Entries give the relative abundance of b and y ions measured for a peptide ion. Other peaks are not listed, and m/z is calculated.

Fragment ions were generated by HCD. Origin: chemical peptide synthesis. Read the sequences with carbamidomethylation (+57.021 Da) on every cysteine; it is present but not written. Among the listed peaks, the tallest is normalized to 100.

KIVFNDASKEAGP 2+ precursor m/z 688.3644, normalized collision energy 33
116.071=84% y(1)
173.092=100% y(2)
242.186=41% b(2)
244.129=14% y(3)
341.255=41% b(3)
373.172=3% y(4)
488.323=16% b(4)
501.267=22% y(5)
502.282=3% b(9)(2+)
566.803=19% b(10)(2+)
588.299=27% y(6)
602.322=19% b(11)(2+)
630.833=14% b(12)(2+)
659.336=22% y(7)
717.393=16% b(6)
774.363=30% y(8)
788.430=14% b(7)
875.462=19% b(8)
888.406=24% y(9)
1003.557=14% b(9)
1035.474=35% y(10)
1132.600=11% b(10)
1134.543=35% y(11)
1203.637=11% b(11)
1247.627=5% y(12)
1260.658=8% b(12)

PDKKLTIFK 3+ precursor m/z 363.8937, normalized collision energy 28
147.113=52% y(1)
213.087=33% b(2)
235.142=15% b(4)(2+)
254.660=4% y(4)(2+)
291.684=30% b(5)(2+)
294.181=100% y(2)
341.182=14% b(3)
342.208=12% b(6)(2+)
375.250=3% y(6)(2+)
398.750=18% b(7)(2+)
407.265=31% y(3)
439.297=36% y(7)(2+)
469.277=11% b(4)
472.284=13% b(8)(2+)
496.811=52% y(8)(2+)
508.313=60% y(4)
582.361=8% b(5)
621.397=38% y(5)
683.409=10% b(6)
749.492=38% y(6)
796.493=4% b(7)

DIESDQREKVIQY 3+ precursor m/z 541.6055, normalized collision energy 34
182.081=69% y(1)
229.118=62% b(2)
310.140=44% y(2)
358.161=7% b(3)
423.224=13% y(3)
532.298=40% y(8)(2+)
551.262=2% b(9)(2+)
589.812=14% y(9)(2+)
600.796=3% b(10)(2+)
633.328=35% y(10)(2+)
657.338=8% b(11)(2+)
697.849=100% y(11)(2+)
1063.589=2% y(8)
1101.517=2% b(9)
1178.616=2% y(9)

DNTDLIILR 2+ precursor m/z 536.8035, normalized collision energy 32
175.119=29% y(1)
230.077=52% b(2)
288.203=27% y(2)
331.125=10% b(3)
401.287=84% y(3)
446.152=12% b(4)
514.371=100% y(4)
559.236=6% b(5)
627.455=88% y(5)
672.320=2% b(6)
742.482=84% y(6)
843.530=72% y(7)